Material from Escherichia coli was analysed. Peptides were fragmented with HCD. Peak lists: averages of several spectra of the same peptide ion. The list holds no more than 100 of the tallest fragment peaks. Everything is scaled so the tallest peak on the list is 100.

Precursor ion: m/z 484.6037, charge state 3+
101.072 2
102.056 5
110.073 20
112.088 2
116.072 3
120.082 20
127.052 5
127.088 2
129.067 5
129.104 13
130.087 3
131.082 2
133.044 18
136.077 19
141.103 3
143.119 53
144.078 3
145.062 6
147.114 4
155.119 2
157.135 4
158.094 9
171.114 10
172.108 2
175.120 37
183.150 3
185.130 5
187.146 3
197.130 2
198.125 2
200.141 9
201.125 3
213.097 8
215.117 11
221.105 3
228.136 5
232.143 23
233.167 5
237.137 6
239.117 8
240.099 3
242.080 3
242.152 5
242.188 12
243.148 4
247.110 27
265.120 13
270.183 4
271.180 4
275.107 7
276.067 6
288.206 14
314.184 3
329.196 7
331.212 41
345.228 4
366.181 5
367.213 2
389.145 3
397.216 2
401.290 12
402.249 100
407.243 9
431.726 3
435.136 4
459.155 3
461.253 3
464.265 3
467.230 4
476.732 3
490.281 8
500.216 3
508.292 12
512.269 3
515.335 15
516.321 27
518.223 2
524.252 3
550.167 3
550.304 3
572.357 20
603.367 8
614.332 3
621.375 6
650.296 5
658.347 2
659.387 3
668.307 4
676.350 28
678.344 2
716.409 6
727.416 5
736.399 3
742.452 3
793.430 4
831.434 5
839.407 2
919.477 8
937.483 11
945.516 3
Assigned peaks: 175.120: y1 | 232.143: y2 | 331.212: y3 | 402.249: y4 | 515.335: y5 | 572.357: y6 | 659.387: y7 | 716.409: y8 | 736.399: b6 | 793.430: b7 | 397.216: b7^2 | 937.483: b9 | 158.094: y1-NH3 | 215.117: y2-NH3 | 314.184: y3-NH3 | 431.726: b8-H2O^2 | 919.477: b9-H2O | 228.136: AVG internal | 242.152: GLA internal | 110.073: imm. H | 112.088: imm. R-NH3
Proposed peptide: (+58.01)-LVHTLNGSGLAVGR (confidence 99%)
Modified residues: carboxymethylation on the N-terminus; Elemental formula: C62H106N20O20; Bond coverage: 8 of 13